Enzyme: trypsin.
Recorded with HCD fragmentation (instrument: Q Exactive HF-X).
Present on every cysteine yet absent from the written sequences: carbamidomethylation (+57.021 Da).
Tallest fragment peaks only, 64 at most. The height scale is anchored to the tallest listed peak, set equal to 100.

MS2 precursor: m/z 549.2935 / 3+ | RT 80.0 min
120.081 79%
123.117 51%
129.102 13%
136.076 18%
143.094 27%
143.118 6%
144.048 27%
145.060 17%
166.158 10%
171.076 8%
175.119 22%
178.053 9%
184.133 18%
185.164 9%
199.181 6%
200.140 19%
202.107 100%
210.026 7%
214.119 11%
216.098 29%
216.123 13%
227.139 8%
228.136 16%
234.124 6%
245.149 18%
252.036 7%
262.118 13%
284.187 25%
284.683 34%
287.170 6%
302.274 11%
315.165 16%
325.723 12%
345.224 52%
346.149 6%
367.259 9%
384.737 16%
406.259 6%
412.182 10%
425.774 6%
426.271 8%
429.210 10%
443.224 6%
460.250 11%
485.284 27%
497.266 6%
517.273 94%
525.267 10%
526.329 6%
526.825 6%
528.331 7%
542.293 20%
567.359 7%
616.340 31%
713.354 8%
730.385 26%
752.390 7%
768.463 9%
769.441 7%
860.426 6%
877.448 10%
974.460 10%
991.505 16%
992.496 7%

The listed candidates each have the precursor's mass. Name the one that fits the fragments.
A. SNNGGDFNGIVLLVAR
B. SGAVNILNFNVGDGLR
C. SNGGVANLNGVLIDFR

It is B, SGAVNILNFNVGDGLR. Tally of matched b and y ions: 2 for A, 13 for B and 3 for C.

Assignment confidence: 0.99
Fragment matches: y1+ at 175.119, y3+ at 345.224, y4+ at 460.250, y5+ at 517.273, y6+ at 616.340, y7+ at 730.385, y8+ at 877.448, y9+ at 991.505, b2+ at 145.060, b3+ at 216.098, b4+ at 315.165, b5+ at 429.210, b6+ at 542.293, y4-NH3+ at 443.224, y7-NH3+ at 713.354, y8-NH3+ at 860.426, y9-NH3+ at 974.460, b5-NH3+ at 412.182, b6-NH3+ at 525.267, b8-NH3+ at 752.390, a4+ at 287.170, NI-CO internal at 200.140, VN internal at 214.119, NI internal at 228.136, NF-CO internal at 234.124, NF internal at 262.118, imm. F at 120.081